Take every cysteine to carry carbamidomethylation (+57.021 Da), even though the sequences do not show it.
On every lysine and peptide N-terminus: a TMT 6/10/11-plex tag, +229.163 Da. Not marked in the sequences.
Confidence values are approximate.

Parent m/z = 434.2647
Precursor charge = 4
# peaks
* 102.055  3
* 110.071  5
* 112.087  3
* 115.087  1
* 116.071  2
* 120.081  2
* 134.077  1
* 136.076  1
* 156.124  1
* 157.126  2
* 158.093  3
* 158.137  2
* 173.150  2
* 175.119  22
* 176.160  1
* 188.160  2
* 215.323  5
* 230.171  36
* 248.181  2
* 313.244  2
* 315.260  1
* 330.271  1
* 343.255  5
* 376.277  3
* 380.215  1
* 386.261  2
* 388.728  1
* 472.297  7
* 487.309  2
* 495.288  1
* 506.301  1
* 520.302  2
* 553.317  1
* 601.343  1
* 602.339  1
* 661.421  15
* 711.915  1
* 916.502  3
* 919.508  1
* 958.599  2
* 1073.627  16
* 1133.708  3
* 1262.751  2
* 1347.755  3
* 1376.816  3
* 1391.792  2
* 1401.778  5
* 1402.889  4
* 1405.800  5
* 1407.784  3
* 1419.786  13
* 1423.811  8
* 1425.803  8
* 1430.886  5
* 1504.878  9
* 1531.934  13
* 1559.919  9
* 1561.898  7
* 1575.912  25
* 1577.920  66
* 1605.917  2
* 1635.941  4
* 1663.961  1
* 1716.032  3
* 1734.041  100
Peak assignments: 102.055: imm E | 112.087: imm R-NH3 | 158.093: y1-NH3 | 175.119: y1 | 230.171: whole tag | 315.260: a1 | 343.255: b1 | 380.215: y4-NH3 2+ | 388.728: y4 2+ | 472.297: b2 | 601.343: b3 | 602.339: int EKD | 661.421: y3 | 958.599: b4 | 1073.627: b5 | 1133.708: y5 | 1262.751: y6 | 1391.792: y7 | 1402.889: a6 | 1430.886: b6 | 1531.934: a7 | 1559.919: b7 | 1734.041: prec
Best hit: LEEKDKER
Reliability: almost certain
Calculated monoisotopic mass: 1733.0292 Da
Mass error: +0.3 ppm
Share of listed intensity explained: 54%
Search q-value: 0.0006
Protein match: ATP-dependent RNA helicase DDX42 (DDX42, Q86XP3)
Residues: 134-141
Species: Homo sapiens

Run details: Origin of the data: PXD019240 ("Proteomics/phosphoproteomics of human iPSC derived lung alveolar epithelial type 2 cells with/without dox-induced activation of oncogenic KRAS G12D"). Species sampled: Homo sapiens. The sample: strain: iPSC line with NKX2-1 GFP and SFTPC tdTomato reporters; material: iPSC-derived alveolar epithelial type 2 cells; genotype: doxycycline-inducible KRAS G12D in AAVS1; extract: whole proteome; tmt mix: doxycycline vs vehicle. Peptides were produced with trypsin as the protease. These spectra were measured on Q Exactive HF-X. Charge deconvolution was applied to those fragments whose charge was readable.